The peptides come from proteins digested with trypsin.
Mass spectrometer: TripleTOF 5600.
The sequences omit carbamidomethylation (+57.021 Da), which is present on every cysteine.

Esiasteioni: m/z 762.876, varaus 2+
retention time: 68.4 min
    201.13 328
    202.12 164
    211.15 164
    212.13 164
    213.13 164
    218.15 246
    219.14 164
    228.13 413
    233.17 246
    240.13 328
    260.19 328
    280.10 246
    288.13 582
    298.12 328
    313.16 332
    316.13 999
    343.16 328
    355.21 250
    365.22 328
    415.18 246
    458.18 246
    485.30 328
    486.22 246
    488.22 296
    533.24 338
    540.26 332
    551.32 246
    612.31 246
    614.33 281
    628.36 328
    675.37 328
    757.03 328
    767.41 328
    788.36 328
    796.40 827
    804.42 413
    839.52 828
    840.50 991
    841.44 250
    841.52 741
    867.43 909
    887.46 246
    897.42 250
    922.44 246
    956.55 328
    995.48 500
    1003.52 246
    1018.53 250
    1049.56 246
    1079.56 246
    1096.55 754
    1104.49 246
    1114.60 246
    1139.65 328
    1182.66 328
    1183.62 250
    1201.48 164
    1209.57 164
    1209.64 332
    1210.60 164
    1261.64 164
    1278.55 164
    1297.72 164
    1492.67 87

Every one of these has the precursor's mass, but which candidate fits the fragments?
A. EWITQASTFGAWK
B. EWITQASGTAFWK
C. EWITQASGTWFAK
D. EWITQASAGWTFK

Answer: C (EWITQASGTWFAK). Matched b and y ion counts: 6 for A, 6 for B, 8 for C and 6 for D.

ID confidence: 0.99
Fragment ions: [(218.15, "y2"), (288.13, "a2"), (298.12, "b2-H2O"), (316.13, "b2"), (365.22, "y3"), (540.26, "y10-NH3^2+"), (796.40, "y7"), (867.43, "y8"), (995.48, "y9"), (1096.55, "y10"), (1209.64, "y11")]